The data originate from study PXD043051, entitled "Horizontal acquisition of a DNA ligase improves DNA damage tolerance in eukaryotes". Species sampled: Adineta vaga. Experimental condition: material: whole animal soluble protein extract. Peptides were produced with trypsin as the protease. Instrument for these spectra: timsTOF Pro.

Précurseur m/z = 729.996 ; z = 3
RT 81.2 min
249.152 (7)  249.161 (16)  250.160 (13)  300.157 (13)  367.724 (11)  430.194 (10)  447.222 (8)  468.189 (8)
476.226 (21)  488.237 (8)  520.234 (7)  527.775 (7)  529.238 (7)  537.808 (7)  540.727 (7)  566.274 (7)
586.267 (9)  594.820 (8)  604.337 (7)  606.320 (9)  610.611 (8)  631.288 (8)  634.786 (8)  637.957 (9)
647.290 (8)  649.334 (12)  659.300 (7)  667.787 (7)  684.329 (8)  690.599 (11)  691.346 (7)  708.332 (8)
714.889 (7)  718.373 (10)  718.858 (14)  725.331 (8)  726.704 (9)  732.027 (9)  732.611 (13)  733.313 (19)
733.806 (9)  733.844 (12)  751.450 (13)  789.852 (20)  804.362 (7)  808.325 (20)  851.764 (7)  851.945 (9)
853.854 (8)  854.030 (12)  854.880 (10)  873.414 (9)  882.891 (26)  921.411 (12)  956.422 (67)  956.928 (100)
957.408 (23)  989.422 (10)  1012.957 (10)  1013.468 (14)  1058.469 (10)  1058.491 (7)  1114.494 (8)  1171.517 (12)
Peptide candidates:
1. YLFGEIMYGGHITDDWDR, probability 65%
2. YIFGEIMYGGHITDDWDR, probability 35%
Neutral mass: 2186.966 Da
Matched peaks (top candidate):
476.226  y3+
529.238  y8++
1114.494  y9+
1171.517  y10+
586.267  y10++
667.787  y11++
733.313  y12++
789.852  y13++
882.891  y15++
956.422  y16++
1012.957  y17++
634.786  b11++
691.346  b12++
520.234  y8-H2O++
249.161  a2+
300.157  GEI internal
447.222  LFGE internal
956.928  y16++ 13C